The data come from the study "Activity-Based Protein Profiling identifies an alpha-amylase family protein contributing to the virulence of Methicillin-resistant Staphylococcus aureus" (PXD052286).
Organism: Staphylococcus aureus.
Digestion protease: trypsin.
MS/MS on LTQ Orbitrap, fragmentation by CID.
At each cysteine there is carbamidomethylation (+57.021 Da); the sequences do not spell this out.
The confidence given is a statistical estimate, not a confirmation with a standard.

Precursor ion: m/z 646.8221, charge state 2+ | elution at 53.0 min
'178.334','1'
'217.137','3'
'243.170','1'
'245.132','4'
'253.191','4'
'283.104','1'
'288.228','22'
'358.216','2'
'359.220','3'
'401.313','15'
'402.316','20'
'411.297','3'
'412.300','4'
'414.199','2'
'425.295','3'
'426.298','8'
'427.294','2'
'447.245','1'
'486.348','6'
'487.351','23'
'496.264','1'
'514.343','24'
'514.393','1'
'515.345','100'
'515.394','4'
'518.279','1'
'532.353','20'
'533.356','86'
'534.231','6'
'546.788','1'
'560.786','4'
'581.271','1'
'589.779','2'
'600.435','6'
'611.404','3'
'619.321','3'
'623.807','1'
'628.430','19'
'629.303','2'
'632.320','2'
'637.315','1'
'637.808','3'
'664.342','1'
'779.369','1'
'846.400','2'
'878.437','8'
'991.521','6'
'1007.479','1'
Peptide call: VDFENAAVDLSL
Estimated confidence: tentative
Observed mass: 1291.630 Da
Matched peaks:
447.245,y4
846.400,b8
637.808,prec-H2O++